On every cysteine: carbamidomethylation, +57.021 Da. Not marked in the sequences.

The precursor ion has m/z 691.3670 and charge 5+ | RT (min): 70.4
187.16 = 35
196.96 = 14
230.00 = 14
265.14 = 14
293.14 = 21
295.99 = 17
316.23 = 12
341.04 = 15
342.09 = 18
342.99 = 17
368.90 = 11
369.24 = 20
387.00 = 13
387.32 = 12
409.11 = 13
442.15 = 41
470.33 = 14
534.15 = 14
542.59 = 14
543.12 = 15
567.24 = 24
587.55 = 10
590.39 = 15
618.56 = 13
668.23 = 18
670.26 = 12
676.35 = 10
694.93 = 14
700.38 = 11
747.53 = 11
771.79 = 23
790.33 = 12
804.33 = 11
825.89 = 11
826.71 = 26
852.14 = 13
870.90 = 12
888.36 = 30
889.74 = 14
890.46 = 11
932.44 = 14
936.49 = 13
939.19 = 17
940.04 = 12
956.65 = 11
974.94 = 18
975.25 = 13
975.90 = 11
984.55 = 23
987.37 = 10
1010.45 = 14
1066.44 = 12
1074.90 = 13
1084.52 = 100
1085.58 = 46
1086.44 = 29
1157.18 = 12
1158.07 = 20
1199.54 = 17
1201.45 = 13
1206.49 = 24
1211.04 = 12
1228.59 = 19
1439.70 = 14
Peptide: EADAVTLDGGLVYEAGLKPNNLKPVVAEFHGTK 99%
Error: -0.0 ppm
Matched intensity: 34%
Bond coverage: 14 of 32
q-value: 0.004
Stretches of unproven order: E1-D3, V5-L7, D8-L11, V12-Y13, G16-L17, P19-N20, N21-K23, V26-F29, H30-K33
Fragment matches:
230.00 → y_2-18
316.23 → b_3
387.00 → b_4
442.15 → y_4
700.38 → b_7
825.89 → y_15^2
888.36 → y_8
890.46 → y_16^2
974.94 → y_18^2
987.37 → y_9
1010.45 → y_19^2
1074.90 → y_20^2
1084.52 → y_10
1085.58 → y_10 M+1
1206.49 → y_22^2
1439.70 → y_13

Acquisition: The protease here was trypsin. Fragmentation by HCD. Fragments were measured at unit resolution, so match them within 0.5 m/z.